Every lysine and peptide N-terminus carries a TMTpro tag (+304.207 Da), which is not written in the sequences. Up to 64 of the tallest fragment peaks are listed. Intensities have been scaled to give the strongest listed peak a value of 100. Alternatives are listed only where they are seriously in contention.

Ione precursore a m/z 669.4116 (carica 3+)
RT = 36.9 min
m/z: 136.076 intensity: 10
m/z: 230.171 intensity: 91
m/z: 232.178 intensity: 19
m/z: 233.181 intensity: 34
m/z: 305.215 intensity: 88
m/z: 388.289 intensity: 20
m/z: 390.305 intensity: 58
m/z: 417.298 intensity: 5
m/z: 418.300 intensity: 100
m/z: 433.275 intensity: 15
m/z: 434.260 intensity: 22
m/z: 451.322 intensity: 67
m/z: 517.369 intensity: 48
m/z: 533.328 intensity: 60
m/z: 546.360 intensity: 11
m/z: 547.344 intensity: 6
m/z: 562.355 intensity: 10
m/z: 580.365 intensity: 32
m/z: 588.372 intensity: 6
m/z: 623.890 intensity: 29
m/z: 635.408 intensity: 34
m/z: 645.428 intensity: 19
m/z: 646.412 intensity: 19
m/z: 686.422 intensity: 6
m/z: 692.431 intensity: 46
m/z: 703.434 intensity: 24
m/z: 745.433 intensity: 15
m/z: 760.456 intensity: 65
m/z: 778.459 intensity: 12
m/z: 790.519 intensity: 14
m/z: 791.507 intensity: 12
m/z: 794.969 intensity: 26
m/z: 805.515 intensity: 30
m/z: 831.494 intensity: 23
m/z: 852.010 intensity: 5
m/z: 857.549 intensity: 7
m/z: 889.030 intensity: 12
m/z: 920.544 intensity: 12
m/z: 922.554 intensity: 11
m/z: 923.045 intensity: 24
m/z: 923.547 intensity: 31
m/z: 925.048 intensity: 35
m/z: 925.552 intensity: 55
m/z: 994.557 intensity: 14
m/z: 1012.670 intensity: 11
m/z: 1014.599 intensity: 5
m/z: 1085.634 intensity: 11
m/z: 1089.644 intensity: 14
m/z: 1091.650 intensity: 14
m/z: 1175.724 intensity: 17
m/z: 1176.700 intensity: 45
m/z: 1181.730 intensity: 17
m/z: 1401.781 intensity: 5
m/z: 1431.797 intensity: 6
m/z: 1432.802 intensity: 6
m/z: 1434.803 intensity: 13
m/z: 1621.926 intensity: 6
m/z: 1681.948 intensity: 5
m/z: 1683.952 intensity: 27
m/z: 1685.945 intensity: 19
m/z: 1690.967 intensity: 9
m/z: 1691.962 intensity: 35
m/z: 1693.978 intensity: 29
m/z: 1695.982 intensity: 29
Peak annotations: 451.322 y1, 580.365 y2, 1012.670 y3, 1175.724 y4, 588.372 y4++, 623.890 y5++, 745.433 y7++, 794.969 y8++, 418.300 b1, 517.369 b2, 645.428 b3, 760.456 b4, 831.494 b5, 994.557 b6, 778.459 b8++, 562.355 y2-H2O, 390.305 a1, 136.076 imm. Y, 305.215 tag ion
Top hit: IVQDAYKEK, high, 99%
PTMs: only the fixed ones
Elemental formula: C73[13C]21H155N15[15N]6O25
Monoisotopic mass: 2005.2030 Da
Intensity explained: 40%
Bond coverage: 8 of 8
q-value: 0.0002
Order not fixed by the main ion series: none

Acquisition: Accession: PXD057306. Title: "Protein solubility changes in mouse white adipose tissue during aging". The material is from Mus musculus. The sample: run type: fraction series; material: white adipose tissue; fraction: basic pH reverse phase fraction 34. The protease used was trypsin. Setup: Q Exactive HF, HCD.